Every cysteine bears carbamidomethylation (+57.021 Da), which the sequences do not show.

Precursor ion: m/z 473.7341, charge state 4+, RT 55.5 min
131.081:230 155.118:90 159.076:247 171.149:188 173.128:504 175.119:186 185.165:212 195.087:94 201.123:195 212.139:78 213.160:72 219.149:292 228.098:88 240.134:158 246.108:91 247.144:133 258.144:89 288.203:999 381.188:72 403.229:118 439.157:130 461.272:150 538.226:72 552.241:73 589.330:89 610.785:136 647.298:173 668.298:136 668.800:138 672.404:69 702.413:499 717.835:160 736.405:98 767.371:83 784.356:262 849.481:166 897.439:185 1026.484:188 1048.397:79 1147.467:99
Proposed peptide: TGSIVVDGHELHEDDLR
Posterior probability: 99%
Alternative assignments: -
Molecular formula: C79H126N24O30
Intensity explained: 68%
Bonds covered: 13 of 16
Precursor neutral mass: 1890.907 Da
Peak assignments: {"131.081": "a2", "159.076": "b2", "173.128": "int. SI-CO", "175.119": "y1", "185.165": "int. IV-CO", "195.087": "int. GH", "201.123": "int. SI", "213.160": "int. IV", "228.098": "b3-H2O", "240.134": "int. GSI-H2O", "246.108": "b3", "258.144": "int. GSI", "288.203": "y2", "403.229": "y3", "439.157": "int. DGHE", "610.785": "y10^2+", "647.298": "y5", "668.298": "y11^2+", "668.800": "y11^2+ isotope", "717.835": "y12^2+", "767.371": "y13^2+", "784.356": "y6", "897.439": "y7", "1026.484": "y8"}

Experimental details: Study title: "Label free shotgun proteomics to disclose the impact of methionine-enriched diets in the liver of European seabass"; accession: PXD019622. Sample source (organism): Dicentrarchus labrax. Conditions of this sample: material: liver; time: 85 days of feeding. Digested with trypsin. Measurements were performed with Q Exactive as the instrument.